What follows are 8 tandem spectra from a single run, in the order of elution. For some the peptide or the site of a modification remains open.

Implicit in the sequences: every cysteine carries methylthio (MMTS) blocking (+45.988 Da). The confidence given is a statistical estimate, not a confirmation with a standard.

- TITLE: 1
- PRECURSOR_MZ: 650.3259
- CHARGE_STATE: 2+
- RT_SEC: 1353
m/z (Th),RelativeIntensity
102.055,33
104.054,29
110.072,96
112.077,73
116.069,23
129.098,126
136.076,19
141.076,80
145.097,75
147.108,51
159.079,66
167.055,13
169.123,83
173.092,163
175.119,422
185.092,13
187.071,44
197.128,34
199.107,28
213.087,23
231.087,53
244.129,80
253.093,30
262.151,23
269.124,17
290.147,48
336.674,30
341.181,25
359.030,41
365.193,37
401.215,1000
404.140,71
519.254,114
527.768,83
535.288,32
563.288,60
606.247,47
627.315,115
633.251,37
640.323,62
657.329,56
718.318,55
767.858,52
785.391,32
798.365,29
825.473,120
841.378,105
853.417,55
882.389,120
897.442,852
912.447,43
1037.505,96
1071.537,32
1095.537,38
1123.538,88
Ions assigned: 175.119 is y1 +R | 401.215 is y3 +PE | 527.768 is y9 2+ | 563.288 is y10 2+ +A | 173.092 is b2 +TA | 244.129 is b3 +A | 341.181 is b4 +P | 897.442 is b9 | 1123.538 is b11 +PE | 841.378 is y7-NH3 | 1037.505 is y9-NH3 | 519.254 is y9-NH3 2+ | 145.097 is a2 | 1095.537 is a11 | 640.323 is p-H2O 2+ | 185.092 is int(DP-CO) | 187.071 is int(GE) | 197.128 is int(PV) | 213.087 is int(DP) | 102.055 is imm. E
Sequence: TAAPVGERDPER picked at isotope +2 (0.60)
Neutral mass: 1298.637 Da (M+2 peak)

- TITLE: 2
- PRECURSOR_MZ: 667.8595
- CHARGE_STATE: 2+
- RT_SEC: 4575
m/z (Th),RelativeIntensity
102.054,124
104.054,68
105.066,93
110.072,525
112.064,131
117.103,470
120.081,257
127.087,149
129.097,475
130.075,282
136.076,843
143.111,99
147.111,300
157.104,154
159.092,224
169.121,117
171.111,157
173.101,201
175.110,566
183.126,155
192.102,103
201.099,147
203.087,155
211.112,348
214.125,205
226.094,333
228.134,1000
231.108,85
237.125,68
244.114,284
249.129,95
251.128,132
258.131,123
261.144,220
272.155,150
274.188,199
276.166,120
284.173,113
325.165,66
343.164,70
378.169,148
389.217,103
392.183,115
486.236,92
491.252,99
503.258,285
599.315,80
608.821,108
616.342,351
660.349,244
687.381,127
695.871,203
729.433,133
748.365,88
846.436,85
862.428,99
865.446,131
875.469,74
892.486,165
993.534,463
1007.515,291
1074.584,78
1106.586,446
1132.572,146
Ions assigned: 147.111 is y1 +K | 389.217 is y3 +QN | 503.258 is y4 +N | 616.342 is y5 +L | 729.433 is y6 +I | 892.486 is y7 +Y | 1007.515 is y8 +D | 1106.586 is y9 +V | 228.134 is b2 +VQ | 486.236 is y4-NH3 | 599.315 is y5-NH3 | 875.469 is y7-NH3 | 608.821 is y10-H2O 2+ | 343.164 is int(QVD) | 378.169 is int(VDY) | 392.183 is int(DYI) | 491.252 is int(VDYI) | 136.076 is imm. Y
Sequence: VQVDYILNQNK picked at isotope +1 (0.99)
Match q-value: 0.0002
Neutral mass: 1333.704 Da (M+1 peak)

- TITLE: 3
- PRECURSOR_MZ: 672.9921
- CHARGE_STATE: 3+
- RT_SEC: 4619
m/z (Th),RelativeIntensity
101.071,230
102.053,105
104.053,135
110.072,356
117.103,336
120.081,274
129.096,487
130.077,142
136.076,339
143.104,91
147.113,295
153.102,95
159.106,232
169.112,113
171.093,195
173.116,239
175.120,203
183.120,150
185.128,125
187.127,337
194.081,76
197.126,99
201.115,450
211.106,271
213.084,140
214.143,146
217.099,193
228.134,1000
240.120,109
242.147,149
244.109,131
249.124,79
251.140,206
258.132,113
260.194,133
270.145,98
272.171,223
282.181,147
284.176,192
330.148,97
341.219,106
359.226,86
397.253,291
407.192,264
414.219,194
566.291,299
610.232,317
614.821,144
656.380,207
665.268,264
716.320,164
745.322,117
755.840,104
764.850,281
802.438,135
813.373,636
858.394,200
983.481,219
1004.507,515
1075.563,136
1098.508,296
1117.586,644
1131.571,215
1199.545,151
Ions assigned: 147.113 is y1 +K | 284.176 is y2 +H | 716.320 is y6 | 813.373 is y7 +P | 407.192 is y7 2+ | 983.481 is y9 +GL | 1098.508 is y10 +N(deam) | 1199.545 is y11 +T | 764.850 is y14 2+ +PMT | 249.124 is y4-NH3 2+ | 755.840 is y14-H2O 2+ | 282.181 is b3-H2O | 330.148 is int(TPM) | 104.053 is imm. M | 110.072 is imm. H
Sequence: VSLSTPMTTN(deam)GLPDSTEHK picked at isotope +1 (0.65)
Neutral mass: 2015.954 Da (M+1 peak)

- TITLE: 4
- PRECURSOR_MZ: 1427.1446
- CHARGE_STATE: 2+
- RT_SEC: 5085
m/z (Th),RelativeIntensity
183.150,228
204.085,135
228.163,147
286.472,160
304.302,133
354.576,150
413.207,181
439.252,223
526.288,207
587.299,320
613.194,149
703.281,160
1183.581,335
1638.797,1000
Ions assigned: 587.299 is y6 | 439.252 is b4 | 526.288 is b5 +S | 183.150 is a2
Sequence: LPVESPEDSTTVNMGEGHQQEPAGLTE picked at isotope +1 (0.35); else LPVESPEDSTTVN(deam)MGEGHQQEPAGLTE (0.15)
Neutral mass: 2852.275 Da (M+1 peak)

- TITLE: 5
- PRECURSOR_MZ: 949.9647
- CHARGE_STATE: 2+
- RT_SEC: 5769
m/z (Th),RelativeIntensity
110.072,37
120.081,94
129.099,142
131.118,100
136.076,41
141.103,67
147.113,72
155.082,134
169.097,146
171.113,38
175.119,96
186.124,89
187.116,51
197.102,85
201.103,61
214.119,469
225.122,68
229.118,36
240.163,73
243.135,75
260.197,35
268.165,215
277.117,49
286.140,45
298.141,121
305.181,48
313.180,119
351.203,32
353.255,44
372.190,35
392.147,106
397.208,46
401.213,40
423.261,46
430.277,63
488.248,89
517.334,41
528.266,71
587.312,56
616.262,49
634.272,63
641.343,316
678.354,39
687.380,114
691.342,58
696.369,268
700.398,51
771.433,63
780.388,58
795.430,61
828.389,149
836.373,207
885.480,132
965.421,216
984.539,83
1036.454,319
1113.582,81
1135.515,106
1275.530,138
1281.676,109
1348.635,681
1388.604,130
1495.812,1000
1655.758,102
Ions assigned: 147.113 is y1 +K | 260.197 is y2 +I | 696.369 is y6 | 795.430 is y7 +V | 1275.530 is y11 | 1388.604 is y12 +I | 1655.758 is y15 +PGI | 828.389 is y15 2+ | 678.354 is y6-H2O | 225.122 is b2-NH3 | 110.072 is imm. H
Sequence: LQPGIICESDVPHSDIK picked at isotope +2 (0.70); else LQ(deam)PGIICESDVPHSDIK picked at isotope +1 (0.20)
Neutral mass: 1897.915 Da (M+2 peak)

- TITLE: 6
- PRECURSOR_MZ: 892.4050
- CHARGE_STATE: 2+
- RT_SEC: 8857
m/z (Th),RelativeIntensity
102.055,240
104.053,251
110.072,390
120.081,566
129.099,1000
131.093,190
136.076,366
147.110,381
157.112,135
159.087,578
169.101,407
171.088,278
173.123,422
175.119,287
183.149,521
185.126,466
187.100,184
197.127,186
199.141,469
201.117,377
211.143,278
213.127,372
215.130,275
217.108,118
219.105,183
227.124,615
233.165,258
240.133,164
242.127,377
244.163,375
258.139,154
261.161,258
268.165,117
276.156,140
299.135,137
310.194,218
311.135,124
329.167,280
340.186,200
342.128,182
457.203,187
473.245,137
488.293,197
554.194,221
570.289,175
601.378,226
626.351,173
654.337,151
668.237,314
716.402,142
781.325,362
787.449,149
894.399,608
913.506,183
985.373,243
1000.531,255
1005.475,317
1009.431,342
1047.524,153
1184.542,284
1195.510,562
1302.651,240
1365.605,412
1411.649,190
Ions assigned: 147.110 is y1 +K | 276.156 is y2 +E | 554.194 is y4 +CE | 668.237 is y5 +N | 781.325 is y6 +L | 894.399 is y7 +I | 1009.431 is y8 +D | 1195.510 is y9 +W | 1365.605 is y11 +GL | 457.203 is b6-H2O | 570.289 is b7-H2O | 102.055 is imm. E
Sequence: TGTSAGLWDILNCEEK picked at isotope +1 (0.99)
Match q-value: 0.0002
Neutral mass: 1782.795 Da (M+1 peak)

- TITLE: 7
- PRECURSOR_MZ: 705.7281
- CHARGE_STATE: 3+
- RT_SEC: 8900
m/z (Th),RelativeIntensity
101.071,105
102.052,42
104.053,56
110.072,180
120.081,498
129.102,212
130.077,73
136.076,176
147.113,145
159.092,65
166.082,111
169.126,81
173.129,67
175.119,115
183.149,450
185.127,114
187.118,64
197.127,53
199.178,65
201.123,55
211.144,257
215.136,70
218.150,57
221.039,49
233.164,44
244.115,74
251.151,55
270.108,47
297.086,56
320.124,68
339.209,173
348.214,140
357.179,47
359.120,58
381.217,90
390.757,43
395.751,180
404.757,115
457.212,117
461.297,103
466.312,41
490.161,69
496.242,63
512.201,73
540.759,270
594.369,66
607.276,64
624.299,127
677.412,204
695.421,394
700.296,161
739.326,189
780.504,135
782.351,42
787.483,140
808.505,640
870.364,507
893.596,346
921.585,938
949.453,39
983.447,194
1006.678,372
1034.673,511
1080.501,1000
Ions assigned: 147.113 is y1 +K | 218.150 is y2 +A | 381.217 is y3 +Y | 496.242 is y4 +D | 624.299 is y5 +Q | 739.326 is y6 +D | 870.364 is y7 +M | 983.447 is y8 +I | 1080.501 is y9 +P | 540.759 is y9 2+ | 466.312 is b4 | 594.369 is b5 +Q | 695.421 is b6 +T | 348.214 is b6 2+ | 808.505 is b7 +L | 404.757 is b7 2+ | 921.585 is b8 +L | 461.297 is b8 2+ | 1034.673 is b9 +L | 129.102 is y1-H2O | 201.123 is y2-NH3 | 607.276 is y5-NH3 | 677.412 is b6-H2O | 339.209 is b6-H2O 2+ | 395.751 is b7-H2O 2+ | 780.504 is a7 | 893.596 is a8 | 1006.678 is a9 | 183.149 is int(LP-CO) | 197.127 is int(PV) | 211.144 is int(LP) | 359.120 is int(DQD) | 457.212 is int(PIMD) | 490.161 is int(MDQD) | 700.296 is int(PIMDQD) | 101.071 is imm. Q | 104.053 is imm. M | 136.076 is imm. Y
Sequence: RPVLQTLLLPIMDQDYAK picked at isotope +1 (0.99)
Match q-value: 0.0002
Neutral mass: 2114.162 Da (M+1 peak)

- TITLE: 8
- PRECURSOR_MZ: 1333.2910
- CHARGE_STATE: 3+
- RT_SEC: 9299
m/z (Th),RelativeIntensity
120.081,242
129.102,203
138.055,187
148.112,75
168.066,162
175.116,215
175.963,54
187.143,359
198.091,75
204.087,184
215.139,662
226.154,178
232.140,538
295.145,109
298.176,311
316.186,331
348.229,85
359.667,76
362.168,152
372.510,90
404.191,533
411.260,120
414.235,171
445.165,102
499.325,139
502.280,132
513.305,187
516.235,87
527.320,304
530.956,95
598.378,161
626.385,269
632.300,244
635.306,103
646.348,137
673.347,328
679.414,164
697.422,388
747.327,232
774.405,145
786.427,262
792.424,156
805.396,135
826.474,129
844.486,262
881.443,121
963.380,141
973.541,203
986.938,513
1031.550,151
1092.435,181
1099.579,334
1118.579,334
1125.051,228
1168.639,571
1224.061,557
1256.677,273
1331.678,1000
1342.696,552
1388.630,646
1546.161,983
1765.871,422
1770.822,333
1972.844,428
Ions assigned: 175.116 is y1 +R | 232.140 is y2 +G | 404.191 is y4 +GD | 632.300 is y6 +LD | 747.327 is y7 +D | 1092.435 is y10 +ETD | 986.938 is y18 2+ | 1224.061 is y22 2+ | 1388.630 is y27 2+ | 1546.161 is y30 2+ +AED | 215.139 is b2 +TL | 316.186 is b3 +T | 792.424 is b7 | 1125.051 is b22 2+ | 298.176 is b3-H2O | 411.260 is b4-H2O | 774.405 is b7-H2O | 187.143 is a2 | 226.154 is int(PK) | 362.168 is int(PTY) | 120.081 is imm. F
Sequence: TLTLTDFLAEDGGSGAPTYIPKPVSWADETDDLDGDGR picked at isotope +2 (0.90)
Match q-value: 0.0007
Neutral mass: 3996.851 Da (M+2 peak)

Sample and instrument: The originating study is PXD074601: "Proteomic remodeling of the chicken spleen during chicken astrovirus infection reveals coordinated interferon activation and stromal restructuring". Taxon: Gallus gallus. The study asks how chicken astrovirus infection, linked to white chick syndrome, changes the spleen proteome. Twenty-one-day-old specific-pathogen-free White Leghorn chickens were orally infected with the virus or given PBS, and spleens taken 4 days later were compared by label-free quantitative proteomics and integrated with earlier RNA-seq data. Sample details: strain: specific-pathogen-free White Leghorn; material: spleen; time: 4 days post-infection. The enzyme used for digestion was trypsin. Source instrument: Q Exactive.